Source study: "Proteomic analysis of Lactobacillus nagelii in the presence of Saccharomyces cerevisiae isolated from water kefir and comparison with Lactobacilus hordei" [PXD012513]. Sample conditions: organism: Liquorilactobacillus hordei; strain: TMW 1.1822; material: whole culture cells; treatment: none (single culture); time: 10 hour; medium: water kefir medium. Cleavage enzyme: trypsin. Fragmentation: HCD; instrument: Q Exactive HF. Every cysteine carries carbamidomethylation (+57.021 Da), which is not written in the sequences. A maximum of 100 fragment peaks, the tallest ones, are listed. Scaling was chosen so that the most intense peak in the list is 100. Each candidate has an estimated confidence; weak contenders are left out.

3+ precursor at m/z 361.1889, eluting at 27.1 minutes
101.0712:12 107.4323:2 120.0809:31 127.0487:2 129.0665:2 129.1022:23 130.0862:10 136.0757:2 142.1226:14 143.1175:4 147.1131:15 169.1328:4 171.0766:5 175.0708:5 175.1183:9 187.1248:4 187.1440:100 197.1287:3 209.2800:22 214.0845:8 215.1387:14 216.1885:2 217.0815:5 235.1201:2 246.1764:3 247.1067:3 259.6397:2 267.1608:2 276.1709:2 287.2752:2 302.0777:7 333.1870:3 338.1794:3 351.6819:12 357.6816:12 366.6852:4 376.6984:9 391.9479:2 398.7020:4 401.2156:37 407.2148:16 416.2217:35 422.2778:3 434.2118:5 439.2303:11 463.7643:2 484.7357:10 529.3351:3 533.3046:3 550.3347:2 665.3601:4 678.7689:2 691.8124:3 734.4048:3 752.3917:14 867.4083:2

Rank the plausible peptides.
LTDSDQFKK
Confidence in the match: 0.99

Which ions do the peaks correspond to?
101.07 = imm(Q); 120.08 = imm(F); 129.10 = y1-H2O; 130.09 = y1-NH3; 147.11 = y1; 187.14 = a2; 197.13 = b2-H2O; 215.14 = b2; 217.08 = internal-TD; 267.16 = y4-NH3²⁺; 276.17 = internal-FK; 333.19 = y5²⁺; 376.70 = y6²⁺; 422.28 = y3; 434.21 = y7²⁺; 484.74 = y8²⁺; 533.30 = y4-NH3; 550.33 = y4; 665.36 = y5; 752.39 = y6; 867.41 = y7

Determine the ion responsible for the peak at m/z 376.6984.
The peak at m/z 376.6984 is y6²⁺: the last 6 residues (SDQFKK), charge 2+.

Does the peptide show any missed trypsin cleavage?
missed=1; after K8.

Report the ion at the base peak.
The peak at m/z 187.1440 belongs to a2, i.e. the first 2 residues (LT), charge 1+, minus CO.

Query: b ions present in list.
b2.